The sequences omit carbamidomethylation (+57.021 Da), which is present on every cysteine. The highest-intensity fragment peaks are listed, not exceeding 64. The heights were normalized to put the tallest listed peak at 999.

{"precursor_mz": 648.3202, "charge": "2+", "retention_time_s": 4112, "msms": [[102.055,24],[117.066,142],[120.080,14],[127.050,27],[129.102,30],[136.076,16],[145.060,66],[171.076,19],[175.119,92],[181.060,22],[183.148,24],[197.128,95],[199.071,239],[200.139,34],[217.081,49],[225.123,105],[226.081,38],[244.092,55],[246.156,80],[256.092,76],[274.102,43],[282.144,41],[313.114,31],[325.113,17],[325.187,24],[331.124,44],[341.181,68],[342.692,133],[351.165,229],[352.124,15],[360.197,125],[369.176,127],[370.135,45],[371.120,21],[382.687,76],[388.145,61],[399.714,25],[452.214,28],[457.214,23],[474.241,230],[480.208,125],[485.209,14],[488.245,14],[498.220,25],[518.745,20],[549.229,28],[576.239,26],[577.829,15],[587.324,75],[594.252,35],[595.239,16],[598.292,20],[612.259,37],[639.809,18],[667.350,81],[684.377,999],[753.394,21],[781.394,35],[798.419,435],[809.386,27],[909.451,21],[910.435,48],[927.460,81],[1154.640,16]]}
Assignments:
  684.377 y6
  798.419 y7
  199.071 internal-SE-H2O
  474.241 y4
  351.165 b4-H2O
  117.066 internal-GS-CO
  342.692 y6²⁺
  369.176 b4
  480.208 b5-H2O
  360.197 y3
  225.123 b2
  197.128 a2
  175.119 y1
  667.350 y6-NH3
  927.460 y8
  246.156 y2
  256.092 internal-GSE-H2O
  587.324 y5
  341.181 a4
  145.060 internal-GS
  388.145 internal-GSEN
  244.092 internal-EN
  217.081 internal-SE
  910.435 y8-NH3
  331.124 internal-SEN
  274.102 internal-GSE
  282.144 b3
  226.081 internal-EN-H2O
  612.259 b6
  594.252 b6-H2O
  781.394 y7-NH3
  313.114 internal-SEN-H2O
  127.050 internal-GS-H2O
  498.220 b5
  399.714 y7²⁺
  325.187 internal-NPL
  102.055 imm. E
  457.214 y4-NH3
  909.451 y8-H2O
  639.809 precursor-NH3²⁺
  595.239 b6-NH3
ID: (-17.03)-QIGSENPLNNAR
How sure: 0.99
Lower-ranked matches: none close
Theoretical neutral mass: 1294.6266 Da
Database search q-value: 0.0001
From protein: Small ribosomal subunit protein uS5c (AXG93_4346s1010, A0A176WU79)
Order not shown by the fragments: Q1-I2

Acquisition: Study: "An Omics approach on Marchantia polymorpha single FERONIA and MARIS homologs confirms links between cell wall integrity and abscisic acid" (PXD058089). The biological material was derived from Marchantia polymorpha. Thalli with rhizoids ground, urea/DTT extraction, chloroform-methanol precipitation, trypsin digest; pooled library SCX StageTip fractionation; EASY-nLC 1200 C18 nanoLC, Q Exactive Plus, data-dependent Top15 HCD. Digested with trypsin. Acquisition details: instrument Q Exactive Plus, fragmentation HCD.